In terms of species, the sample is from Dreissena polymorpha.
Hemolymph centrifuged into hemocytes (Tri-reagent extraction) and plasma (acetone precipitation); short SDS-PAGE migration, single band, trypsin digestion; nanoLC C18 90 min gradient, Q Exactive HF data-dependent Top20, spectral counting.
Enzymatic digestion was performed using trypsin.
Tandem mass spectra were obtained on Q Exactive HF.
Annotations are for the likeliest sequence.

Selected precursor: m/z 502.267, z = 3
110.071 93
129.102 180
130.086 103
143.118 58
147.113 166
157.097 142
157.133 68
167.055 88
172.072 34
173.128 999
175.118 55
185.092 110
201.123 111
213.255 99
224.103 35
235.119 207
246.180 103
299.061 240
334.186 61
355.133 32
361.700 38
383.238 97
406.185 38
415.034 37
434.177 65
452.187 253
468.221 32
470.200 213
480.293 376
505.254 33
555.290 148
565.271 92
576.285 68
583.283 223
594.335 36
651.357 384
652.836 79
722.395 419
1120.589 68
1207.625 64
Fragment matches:
147.113  y1+ +K
246.180  y2+ +V
383.238  y3+ +H
480.293  y4+ +P
594.335  y5+ +N
651.357  y6+ +G
722.395  y7+ +A
361.700  y7++
1120.589  y13+
1207.625  y14+ +S
652.836  y15++ +P
201.123  b2+ +SL
129.102  y1-H2O+
130.086  y1-NH3+
173.128  a2+
157.097  int(PS-CO)
172.072  int(GN)
185.092  int(PS)
235.119  int(PH)
334.186  int(PHV)
406.185  int(GNPH)
110.071  imm H
Candidates, best first: {"SLPSGGGGGLAGNPHVK": 0.99}
Formula: C64H105N21O21
Calculated mass: 1503.7794 Da
Cleavages seen: 10 of 16
Taxon: Dreissena polymorpha
Neutral mass: 1503.779 Da
Order taken from the database: S1-L2, G5-L10